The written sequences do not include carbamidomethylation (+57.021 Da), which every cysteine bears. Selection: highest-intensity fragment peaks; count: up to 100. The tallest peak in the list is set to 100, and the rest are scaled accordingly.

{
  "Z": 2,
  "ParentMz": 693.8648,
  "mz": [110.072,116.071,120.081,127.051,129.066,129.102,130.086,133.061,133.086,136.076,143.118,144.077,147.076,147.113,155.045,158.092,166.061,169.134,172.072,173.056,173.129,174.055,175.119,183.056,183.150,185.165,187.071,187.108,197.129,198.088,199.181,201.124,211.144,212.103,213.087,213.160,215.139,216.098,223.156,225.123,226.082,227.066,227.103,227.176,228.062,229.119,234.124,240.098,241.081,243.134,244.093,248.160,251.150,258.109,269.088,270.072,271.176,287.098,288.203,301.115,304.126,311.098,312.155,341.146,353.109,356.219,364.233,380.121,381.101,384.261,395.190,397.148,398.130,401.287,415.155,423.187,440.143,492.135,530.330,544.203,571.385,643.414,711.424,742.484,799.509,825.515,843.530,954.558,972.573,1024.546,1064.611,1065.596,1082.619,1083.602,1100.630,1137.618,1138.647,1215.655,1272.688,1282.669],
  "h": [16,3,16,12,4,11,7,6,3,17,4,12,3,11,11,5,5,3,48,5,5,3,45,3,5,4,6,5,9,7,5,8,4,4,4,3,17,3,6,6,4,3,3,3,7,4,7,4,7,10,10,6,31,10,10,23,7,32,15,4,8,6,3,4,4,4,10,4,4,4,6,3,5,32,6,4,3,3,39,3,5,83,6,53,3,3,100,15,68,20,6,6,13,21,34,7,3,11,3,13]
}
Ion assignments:
ion	m/z
a2	144.077
b2-NH3	155.045
y1-NH3	158.092
b2	172.072
internal GD	173.056
internal TV-CO	173.129
y1	175.119
internal VL-CO	185.165
internal LL-CO	199.181
internal TV	201.124
internal VL	213.160
internal LE-CO	215.139
internal DQ-CO	216.098
internal LE-H2O	225.123
internal LL	227.176
internal QE-H2O	240.098
internal LE	243.134
internal DQ	244.093
internal QE	258.109
b3-H2O	269.088
b3-NH3	270.072
y2-NH3	271.176
b3	287.098
y2	288.203
internal GDQ	301.115
internal LEL	356.219
y3-NH3	384.261
b4-H2O	397.148
b4-NH3	398.130
y3	401.287
b4	415.155
y4	530.330
b5	544.203
y5	643.414
y6	742.484
y7-H2O	825.515
y7	843.530
y8-H2O	954.558
y8	972.573
y9-H2O	1082.619
y9-NH3	1083.602
y9	1100.630
y10	1215.655
y11	1272.688
Matches:
* NGDQETVLELLR (0.99)
Mods: none
Molecular formula: C58H99N17O22
Calculated monoisotopic mass: 1385.7151 Da
Share of listed intensity explained: 68%
Backbone bonds with an ion: 11 of 11
Order not shown by the fragments: none

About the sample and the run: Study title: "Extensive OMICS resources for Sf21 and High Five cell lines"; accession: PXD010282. Species in the dataset: Spodoptera frugiperda and Trichoplusia ni. Sample details: strain: Sf21; material: cells; extract: tryptic peptides, high pH reversed-phase prefractionated; method: MaxQuant Andromeda peak list, HCD FTMS. Digestion enzyme: trypsin. Charge deconvolution was applied to those fragments whose charge was readable.